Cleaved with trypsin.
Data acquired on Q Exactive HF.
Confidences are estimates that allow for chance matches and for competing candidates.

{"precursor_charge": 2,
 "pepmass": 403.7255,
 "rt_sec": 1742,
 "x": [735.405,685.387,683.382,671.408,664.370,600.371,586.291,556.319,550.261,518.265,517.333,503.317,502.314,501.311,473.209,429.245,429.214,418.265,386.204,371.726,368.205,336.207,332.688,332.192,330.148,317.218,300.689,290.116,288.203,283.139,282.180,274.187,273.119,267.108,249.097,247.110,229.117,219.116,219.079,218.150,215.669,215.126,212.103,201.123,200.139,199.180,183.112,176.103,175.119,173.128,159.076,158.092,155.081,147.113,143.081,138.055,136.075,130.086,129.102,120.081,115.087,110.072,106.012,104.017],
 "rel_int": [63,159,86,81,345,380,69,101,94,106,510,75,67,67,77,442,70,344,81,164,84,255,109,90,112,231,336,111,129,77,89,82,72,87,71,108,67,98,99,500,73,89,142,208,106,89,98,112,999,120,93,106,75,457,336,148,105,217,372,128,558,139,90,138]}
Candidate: AAM[Oxidation]VTVAK - 0.99
PTMs: oxidation on M3
Chemical formula: C34H63N9O11S
Monoisotopic mass: 805.4368 Da
Error: -0.4 ppm
Bond coverage: 7 of 7
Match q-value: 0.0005
Observed mass: 805.436 Da
Residues whose order the peaks leave open: none
What each peak is:
mz,ion
147.113,y1
218.150,y2
317.218,y3
418.265,y4
517.333,y5
664.370,y6
332.688,y6^2
735.405,y7
368.205,y7^2
143.081,b2
290.116,b3
129.102,y1-H2O
130.086,y1-NH3
200.139,y2-H2O
201.123,y2-NH3
600.371,y6-CH4SO
300.689,y6-CH4SO^2
671.408,y7-CH4SO
336.207,y7-CH4SO^2
115.087,a2
371.726,p-CH4SO^2